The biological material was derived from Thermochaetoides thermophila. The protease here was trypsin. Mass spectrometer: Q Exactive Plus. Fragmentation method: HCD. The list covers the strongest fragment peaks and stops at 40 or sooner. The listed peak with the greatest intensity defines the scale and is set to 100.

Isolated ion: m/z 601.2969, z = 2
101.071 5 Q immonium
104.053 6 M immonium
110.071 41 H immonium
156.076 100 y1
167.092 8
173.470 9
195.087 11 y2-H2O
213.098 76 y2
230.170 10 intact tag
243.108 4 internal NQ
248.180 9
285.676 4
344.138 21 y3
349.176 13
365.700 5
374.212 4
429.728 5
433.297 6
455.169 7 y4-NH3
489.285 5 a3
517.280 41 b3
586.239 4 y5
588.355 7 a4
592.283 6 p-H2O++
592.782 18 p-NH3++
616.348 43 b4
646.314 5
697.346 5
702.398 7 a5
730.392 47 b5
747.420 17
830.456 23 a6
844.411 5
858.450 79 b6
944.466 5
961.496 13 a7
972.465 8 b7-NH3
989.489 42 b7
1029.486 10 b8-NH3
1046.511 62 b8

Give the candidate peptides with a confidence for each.
(tmt)-GTEVNQMGH, probability 0.99

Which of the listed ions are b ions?
b3, b4, b5, b6, b7 and b8.